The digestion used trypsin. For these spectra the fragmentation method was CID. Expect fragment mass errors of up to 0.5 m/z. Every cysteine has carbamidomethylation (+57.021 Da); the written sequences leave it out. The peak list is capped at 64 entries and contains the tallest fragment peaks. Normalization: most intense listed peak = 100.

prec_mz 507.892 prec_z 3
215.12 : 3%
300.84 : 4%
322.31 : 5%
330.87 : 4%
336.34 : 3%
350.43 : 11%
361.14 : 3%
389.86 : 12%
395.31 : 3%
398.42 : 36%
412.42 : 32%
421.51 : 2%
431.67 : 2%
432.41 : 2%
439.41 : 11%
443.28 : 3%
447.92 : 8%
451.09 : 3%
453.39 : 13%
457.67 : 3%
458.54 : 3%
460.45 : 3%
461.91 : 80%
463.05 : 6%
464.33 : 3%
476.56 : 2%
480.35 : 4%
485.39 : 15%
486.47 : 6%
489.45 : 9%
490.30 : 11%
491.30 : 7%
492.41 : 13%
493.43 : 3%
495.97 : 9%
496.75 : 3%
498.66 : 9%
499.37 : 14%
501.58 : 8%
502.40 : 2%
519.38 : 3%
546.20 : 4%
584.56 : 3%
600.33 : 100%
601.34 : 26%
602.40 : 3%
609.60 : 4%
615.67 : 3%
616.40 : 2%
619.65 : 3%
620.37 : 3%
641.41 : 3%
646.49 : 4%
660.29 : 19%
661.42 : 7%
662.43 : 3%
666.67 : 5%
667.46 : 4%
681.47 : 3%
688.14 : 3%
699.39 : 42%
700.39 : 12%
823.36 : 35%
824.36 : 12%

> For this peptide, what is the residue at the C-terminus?
That is arginine (R).

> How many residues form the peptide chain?
The peptide is 11 residues long.

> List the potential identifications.
ACWQNYVDYFR (99%)

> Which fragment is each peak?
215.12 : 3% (unassigned)
300.84 : 4% (unassigned)
322.31 : 5% (y2)
330.87 : 4% (unassigned)
336.34 : 3% (unassigned)
350.43 : 11% (y5²⁺)
361.14 : 3% (unassigned)
389.86 : 12% (unassigned)
395.31 : 3% (unassigned)
398.42 : 36% (unassigned)
412.42 : 32% (b6²⁺)
421.51 : 2% (unassigned)
431.67 : 2% (unassigned)
432.41 : 2% (unassigned)
439.41 : 11% (unassigned)
443.28 : 3% (unassigned)
447.92 : 8% (unassigned)
451.09 : 3% (unassigned)
453.39 : 13% (unassigned)
457.67 : 3% (unassigned)
458.54 : 3% (unassigned)
460.45 : 3% (unassigned)
461.91 : 80% (b7²⁺)
463.05 : 6% (unassigned)
464.33 : 3% (unassigned)
476.56 : 2% (unassigned)
480.35 : 4% (unassigned)
485.39 : 15% (y3)
486.47 : 6% (y3 13C)
489.45 : 9% (unassigned)
490.30 : 11% (unassigned)
491.30 : 7% (unassigned)
492.41 : 13% (unassigned)
493.43 : 3% (unassigned)
495.97 : 9% (unassigned)
496.75 : 3% (unassigned)
498.66 : 9% (unassigned)
499.37 : 14% (unassigned)
501.58 : 8% (unassigned)
502.40 : 2% (unassigned)
519.38 : 3% (unassigned)
546.20 : 4% (b4)
584.56 : 3% (unassigned)
600.33 : 100% (y4)
601.34 : 26% (y4 13C)
602.40 : 3% (unassigned)
609.60 : 4% (unassigned)
615.67 : 3% (unassigned)
616.40 : 2% (unassigned)
619.65 : 3% (unassigned)
620.37 : 3% (unassigned)
641.41 : 3% (unassigned)
646.49 : 4% (unassigned)
660.29 : 19% (b5)
661.42 : 7% (b5 13C)
662.43 : 3% (unassigned)
666.67 : 5% (unassigned)
667.46 : 4% (unassigned)
681.47 : 3% (unassigned)
688.14 : 3% (unassigned)
699.39 : 42% (y5)
700.39 : 12% (y5 13C)
823.36 : 35% (b6)
824.36 : 12% (b6 13C)